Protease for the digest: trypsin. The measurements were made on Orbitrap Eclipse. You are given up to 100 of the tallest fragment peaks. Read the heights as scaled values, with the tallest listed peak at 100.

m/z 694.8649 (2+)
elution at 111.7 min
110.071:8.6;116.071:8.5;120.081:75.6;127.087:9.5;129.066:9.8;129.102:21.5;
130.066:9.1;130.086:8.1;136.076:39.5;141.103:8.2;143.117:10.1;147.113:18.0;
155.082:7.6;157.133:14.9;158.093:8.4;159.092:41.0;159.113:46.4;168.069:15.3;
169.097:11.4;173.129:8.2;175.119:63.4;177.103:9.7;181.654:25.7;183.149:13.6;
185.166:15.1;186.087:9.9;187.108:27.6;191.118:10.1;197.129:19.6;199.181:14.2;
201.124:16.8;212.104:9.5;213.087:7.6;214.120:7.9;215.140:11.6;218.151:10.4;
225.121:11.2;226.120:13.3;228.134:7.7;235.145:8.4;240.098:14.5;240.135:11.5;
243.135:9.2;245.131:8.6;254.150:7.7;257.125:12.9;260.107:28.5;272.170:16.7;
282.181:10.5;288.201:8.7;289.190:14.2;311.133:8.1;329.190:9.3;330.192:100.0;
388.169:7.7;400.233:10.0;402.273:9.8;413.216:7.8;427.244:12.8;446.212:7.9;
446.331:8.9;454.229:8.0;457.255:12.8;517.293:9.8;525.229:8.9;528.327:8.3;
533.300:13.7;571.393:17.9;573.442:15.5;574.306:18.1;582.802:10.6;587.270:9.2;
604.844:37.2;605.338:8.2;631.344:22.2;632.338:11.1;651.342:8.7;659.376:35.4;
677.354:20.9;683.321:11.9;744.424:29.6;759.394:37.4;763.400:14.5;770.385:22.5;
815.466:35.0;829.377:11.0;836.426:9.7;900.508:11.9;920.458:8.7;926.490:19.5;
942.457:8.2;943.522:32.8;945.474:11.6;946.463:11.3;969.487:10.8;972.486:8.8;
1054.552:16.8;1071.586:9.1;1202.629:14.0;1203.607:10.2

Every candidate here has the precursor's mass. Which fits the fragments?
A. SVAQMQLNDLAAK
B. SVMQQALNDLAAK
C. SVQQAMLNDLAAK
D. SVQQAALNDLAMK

B

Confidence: 99%
Matched peaks: {"y1-H2O": 129.102, "y1-NH3": 130.086, "y1": 147.113, "a2": 159.113, "b2-H2O": 169.097, "b2": 187.108, "y2-NH3": 201.124, "y2": 218.151, "y3": 289.190, "MQQ internal": 388.169, "y4": 402.273, "b4": 446.212, "y5": 517.293, "y6": 631.344, "y12^2": 651.342, "y7": 744.424, "y8": 815.466, "y9-NH3": 926.490, "y9": 943.522, "y10-NH3": 1054.552, "y10": 1071.586, "y11": 1202.629}